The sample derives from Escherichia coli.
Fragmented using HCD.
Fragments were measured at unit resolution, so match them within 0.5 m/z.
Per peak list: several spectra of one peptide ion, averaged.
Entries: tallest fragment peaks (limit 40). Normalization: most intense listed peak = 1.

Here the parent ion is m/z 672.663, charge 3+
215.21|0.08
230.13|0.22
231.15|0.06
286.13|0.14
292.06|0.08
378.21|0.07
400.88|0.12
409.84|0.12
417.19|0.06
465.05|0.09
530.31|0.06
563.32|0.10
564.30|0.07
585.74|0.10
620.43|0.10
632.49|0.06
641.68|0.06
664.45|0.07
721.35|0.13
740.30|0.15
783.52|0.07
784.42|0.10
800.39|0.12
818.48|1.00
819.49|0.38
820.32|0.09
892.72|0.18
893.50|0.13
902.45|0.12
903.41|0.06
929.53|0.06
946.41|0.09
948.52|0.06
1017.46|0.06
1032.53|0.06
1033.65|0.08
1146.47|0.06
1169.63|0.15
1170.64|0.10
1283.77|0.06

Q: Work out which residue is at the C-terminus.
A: Arginine, written R.

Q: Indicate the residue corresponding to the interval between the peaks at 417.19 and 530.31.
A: Observed 113.12, residue mass 113.08, matched to leucine or isoleucine (L/I).

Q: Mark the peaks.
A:
* 215.21 = b2
* 286.13 = b3
* 409.84 = y8²⁺
* 417.19 = b4
* 530.31 = b5
* 563.32 = y5
* 664.45 = y6
* 721.35 = y7
* 800.39 = y14²⁺ or y8-H2O
* 818.48 = y8
* 819.49 = y8+i
* 929.53 = y9-NH3
* 946.41 = y9

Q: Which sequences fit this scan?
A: {"TLAMIFETYQPGTTTGER": "confident"}

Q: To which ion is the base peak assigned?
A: m/z 818.48 is assigned as y8, that is, the last 8 residues (PGTTTGER), charge 1+.

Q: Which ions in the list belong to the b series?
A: b2, b3, b4 and b5.

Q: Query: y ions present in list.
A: y5, y6, y7, y8 and y9.

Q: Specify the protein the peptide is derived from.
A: HTH-type transcriptional regulator PuuR (puuR, P0A9U6), residues 106 to 123.